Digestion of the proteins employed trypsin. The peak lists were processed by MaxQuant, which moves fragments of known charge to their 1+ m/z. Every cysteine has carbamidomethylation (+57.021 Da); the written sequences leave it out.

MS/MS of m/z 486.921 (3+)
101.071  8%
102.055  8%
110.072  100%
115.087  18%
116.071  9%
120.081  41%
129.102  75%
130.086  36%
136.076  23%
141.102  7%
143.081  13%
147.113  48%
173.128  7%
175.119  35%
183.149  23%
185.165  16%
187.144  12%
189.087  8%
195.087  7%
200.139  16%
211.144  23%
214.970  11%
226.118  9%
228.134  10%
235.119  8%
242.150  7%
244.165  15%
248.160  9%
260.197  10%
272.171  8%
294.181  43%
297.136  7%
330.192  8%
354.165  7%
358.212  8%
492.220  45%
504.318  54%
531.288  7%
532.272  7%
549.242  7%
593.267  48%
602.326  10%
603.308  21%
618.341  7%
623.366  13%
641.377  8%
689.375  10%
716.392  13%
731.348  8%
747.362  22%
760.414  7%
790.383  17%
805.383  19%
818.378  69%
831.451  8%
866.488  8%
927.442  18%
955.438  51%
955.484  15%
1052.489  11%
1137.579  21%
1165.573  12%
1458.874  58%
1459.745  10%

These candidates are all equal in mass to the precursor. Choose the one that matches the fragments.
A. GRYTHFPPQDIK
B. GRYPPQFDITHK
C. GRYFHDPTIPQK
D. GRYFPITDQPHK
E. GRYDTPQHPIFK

GRYDTPQHPIFK, option E. Ion types: b and y; matched: 2 for A, 2 for B, 1 for C, 1 for D and 12 for E.

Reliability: 99%
Marked peaks: 147.11 (y(1)); 294.18 (y(2)); 504.32 (y(4)); 641.38 (y(5)); 866.49 (y(7)); 492.22 (b(4)); 593.27 (b(5)); 297.14 (b(5)(2+)); 818.38 (b(7)); 955.44 (b(8)); 1052.49 (b(9)); 1165.57 (b(10)); 129.10 (y(1)-H2O); 130.09 (y(1)-NH3); 790.38 (a(7)); 927.44 (a(8)); 1137.58 (a(10)); 183.15 (int. PI-CO); 211.14 (int. PI); 226.12 (int. PQ); 235.12 (int. HP); 358.21 (int. PIF); 101.07 (Imm-Q); 110.07 (Imm-H); 120.08 (Imm-F); 136.08 (Imm-Y)